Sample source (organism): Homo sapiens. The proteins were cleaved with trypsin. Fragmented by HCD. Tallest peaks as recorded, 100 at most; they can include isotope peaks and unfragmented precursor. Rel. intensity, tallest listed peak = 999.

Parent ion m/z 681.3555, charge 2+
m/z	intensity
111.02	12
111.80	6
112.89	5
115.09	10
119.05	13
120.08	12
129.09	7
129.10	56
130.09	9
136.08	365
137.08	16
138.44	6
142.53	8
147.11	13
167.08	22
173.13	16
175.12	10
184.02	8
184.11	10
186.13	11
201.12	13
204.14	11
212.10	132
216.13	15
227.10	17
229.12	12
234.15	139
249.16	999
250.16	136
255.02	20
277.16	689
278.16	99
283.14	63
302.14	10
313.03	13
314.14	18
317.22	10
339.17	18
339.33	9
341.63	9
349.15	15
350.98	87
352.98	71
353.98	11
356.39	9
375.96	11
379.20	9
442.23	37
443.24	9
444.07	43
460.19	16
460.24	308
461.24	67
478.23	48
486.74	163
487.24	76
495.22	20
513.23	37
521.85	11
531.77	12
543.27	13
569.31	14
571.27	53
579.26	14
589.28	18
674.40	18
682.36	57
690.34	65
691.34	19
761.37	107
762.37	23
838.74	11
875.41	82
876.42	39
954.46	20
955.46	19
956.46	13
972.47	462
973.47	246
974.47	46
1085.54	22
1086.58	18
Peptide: YLIPNATQ(deam)PESK (confident)
Formula: C61H96N14O21
Theoretical neutral mass: 1360.6874 Da
Share of listed intensity explained: 87%
Protein: 14-3-3 protein beta/alpha (YWHAB, P31946)
Location: 106-117
Neutral mass: 1360.696 Da
Residues whose order the peaks leave open: Y1-L2, P9-E10
Assigned peaks:
129.10 → y1-H2O
130.09 → y1-NH3
136.08 → imm(Y)
137.08 → imm(Y) iso1
147.11 → y1
184.11 → internal-PN-CO
212.10 → internal-PN
216.13 → y2-H2O
227.10 → internal-Q(deam)P
234.15 → y2
249.16 → a2
250.16 → a2 iso1
277.16 → b2
278.16 → b2 iso1
283.14 → internal-PNA
314.14 → internal-PES
442.23 → y4-H2O
443.24 → y4-H2O iso1
460.24 → y4
461.24 → y4 iso1
478.23 → y9-NH3++
486.74 → y9++
487.24 → y9++ iso1
513.23 → internal-PNATQ(deam)
571.27 → y5-H2O
589.28 → y5
690.34 → y6
691.34 → y6 iso1
761.37 → y7
762.37 → y7 iso1
875.41 → y8
876.42 → y8 iso1
954.46 → y9-H2O
955.46 → y9-H2O iso1
956.46 → y9-H2O iso2
972.47 → y9
973.47 → y9 iso1
974.47 → y9 iso2
1085.54 → y10